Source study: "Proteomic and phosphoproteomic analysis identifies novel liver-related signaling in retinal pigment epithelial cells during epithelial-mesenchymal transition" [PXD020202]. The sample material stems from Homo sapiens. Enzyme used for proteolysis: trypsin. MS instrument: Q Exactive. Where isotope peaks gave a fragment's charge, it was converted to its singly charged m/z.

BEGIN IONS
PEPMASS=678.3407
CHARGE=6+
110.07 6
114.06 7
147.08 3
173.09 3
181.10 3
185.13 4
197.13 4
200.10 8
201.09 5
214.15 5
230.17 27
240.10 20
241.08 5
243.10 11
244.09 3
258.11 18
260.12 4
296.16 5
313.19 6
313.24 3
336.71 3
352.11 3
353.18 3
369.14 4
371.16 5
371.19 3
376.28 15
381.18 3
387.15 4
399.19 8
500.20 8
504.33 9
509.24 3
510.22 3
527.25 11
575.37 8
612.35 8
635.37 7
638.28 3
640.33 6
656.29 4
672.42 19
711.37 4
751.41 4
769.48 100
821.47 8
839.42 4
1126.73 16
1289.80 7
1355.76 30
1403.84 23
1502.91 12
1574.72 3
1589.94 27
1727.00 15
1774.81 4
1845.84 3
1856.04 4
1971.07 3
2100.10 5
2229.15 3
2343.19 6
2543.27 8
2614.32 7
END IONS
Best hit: [Acetyl]-AEQEPTAEQLAQIAAENEEDEHSVNYK[TMT6plex]PPAQK[TMT6plex]
Estimated probability: 99%
Elemental formula: C169[13C]8H276N44[15N]2O63; Theoretical neutral mass: 4064.0016 Da; Precursor mass error: -0.3 ppm; Explained intensity: 80%; Cleavages seen: 22 of 31; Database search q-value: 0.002; Taxon: Homo sapiens
Peak identities:
376.28 → y1
504.33 → y2
575.37 → y3
672.42 → y4
336.71 → y4++
769.48 → y5
1126.73 → y6
1289.80 → y7
1403.84 → y8
1502.91 → y9
1589.94 → y10
1727.00 → y11
1856.04 → y12
1971.07 → y13
2100.10 → y14
2229.15 → y15
2343.19 → y16
2543.27 → y18
2614.32 → y19
114.06 → b1
243.10 → b2
371.16 → b3
500.20 → b4
173.09 → TA internal
185.13 → LA internal
200.10 → AQ internal
201.09 → AE internal
240.10 → EQ-H2O internal
244.09 → EN internal
258.11 → EQ internal
313.19 → QLA internal
353.18 → EQL-H2O internal
369.14 → EQE-H2O internal
371.19 → EQL internal
387.15 → EQE internal
399.19 → EPTA internal
527.25 → PTAEQ internal
635.37 → NYK[TMT6plex] internal
640.33 → PTAEQL internal
110.07 → imm. H
230.17 → intact tag